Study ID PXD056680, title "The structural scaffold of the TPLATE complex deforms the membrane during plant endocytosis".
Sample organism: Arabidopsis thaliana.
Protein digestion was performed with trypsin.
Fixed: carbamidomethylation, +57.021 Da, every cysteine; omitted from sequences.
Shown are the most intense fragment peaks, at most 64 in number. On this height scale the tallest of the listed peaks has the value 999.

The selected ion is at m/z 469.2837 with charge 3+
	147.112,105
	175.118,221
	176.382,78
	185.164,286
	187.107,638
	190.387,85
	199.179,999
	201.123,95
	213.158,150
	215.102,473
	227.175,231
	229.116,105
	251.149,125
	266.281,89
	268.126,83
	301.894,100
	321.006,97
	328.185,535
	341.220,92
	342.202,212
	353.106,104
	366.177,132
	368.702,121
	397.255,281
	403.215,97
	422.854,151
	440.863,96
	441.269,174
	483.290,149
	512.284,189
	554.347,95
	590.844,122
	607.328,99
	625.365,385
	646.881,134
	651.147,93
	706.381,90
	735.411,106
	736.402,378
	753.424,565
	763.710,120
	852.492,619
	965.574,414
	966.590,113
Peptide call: LLDVLVQLDHLK
Certainty: firm, 99%
Formula: C65H112N16O18; Theoretical neutral mass: 1404.8341 Da; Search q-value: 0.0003; Observed mass: 1404.829 Da; Order not shown by the fragments: H10-L11
Ion assignments: 147.112: y(1) | 397.255: y(3) | 512.284: y(4) | 625.365: y(5) | 753.424: y(6) | 852.492: y(7) | 965.574: y(8) | 483.290: y(8)²⁺ | 646.881: y(11)²⁺ | 227.175: b(2) | 342.202: b(3) | 441.269: b(4) | 735.411: y(6)-H2O | 736.402: y(6)-NH3 | 368.702: y(6)-NH3²⁺ | 199.179: a(2) | 185.164: VL-CO internal | 187.107: DV-CO internal | 201.123: LD-CO internal | 213.158: VL internal | 215.102: DV internal | 229.116: LD internal | 251.149: HL internal | 328.185: LDV internal | 341.220: LVQ internal | 366.177: LDH internal